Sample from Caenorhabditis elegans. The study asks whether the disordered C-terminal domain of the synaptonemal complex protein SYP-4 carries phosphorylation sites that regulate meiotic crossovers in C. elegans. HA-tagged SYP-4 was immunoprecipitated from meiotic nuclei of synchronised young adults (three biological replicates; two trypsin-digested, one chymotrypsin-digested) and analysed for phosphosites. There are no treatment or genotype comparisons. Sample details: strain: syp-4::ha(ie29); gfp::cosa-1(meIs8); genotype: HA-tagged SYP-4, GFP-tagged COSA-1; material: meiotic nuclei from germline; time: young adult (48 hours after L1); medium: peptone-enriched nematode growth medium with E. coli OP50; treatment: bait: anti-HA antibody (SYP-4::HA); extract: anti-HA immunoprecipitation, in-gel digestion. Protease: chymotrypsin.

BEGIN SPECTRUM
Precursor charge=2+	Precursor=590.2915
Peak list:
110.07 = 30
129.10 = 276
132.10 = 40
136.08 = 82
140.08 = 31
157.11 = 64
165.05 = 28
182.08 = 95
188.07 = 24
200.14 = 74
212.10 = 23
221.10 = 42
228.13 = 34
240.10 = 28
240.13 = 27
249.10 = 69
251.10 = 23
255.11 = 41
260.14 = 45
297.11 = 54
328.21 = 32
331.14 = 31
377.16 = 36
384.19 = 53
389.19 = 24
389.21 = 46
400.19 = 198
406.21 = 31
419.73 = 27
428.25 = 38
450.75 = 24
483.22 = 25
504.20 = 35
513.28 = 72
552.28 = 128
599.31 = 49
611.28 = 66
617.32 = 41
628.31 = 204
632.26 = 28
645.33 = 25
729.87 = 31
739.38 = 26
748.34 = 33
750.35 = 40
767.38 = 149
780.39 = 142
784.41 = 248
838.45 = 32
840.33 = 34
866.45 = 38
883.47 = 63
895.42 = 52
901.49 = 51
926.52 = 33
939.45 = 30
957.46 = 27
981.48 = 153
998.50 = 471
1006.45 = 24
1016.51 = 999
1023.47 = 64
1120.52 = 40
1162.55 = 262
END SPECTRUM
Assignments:
| m/z | ion |
|---|---|
| 136.08 | imm Y |
| 182.08 | y1 |
| 297.11 | y2 |
| 384.19 | b6-17^2+ |
| 400.19 | b3 |
| 513.28 | b4 |
| 552.28 | y4 |
| 611.28 | b5-17 |
| 628.31 | b5 |
| 767.38 | b6-17 |
| 780.39 | y6 |
| 784.41 | b6 |
| 866.45 | b7-17 |
| 883.47 | b7 |
| 895.42 | y7 |
| 981.48 | b8-17 |
| 998.50 | b8 |
| 1006.45 | y8-17 |
| 1023.47 | y8 |
Rank 1: RQDLDRVDY
Est. probability: 0.99
Not ruled out: nothing close
Theoretical neutral mass: 1178.5680 Da
Mass error: +0.4 ppm
Share of listed intensity explained: 44%
Bonds covered: 8 of 8
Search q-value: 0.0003
From protein: Poly [ADP-ribose] polymerase tankyrase (tank-1, Q9TXQ1)
Organism: Caenorhabditis elegans
Order not fixed by the main ion series: none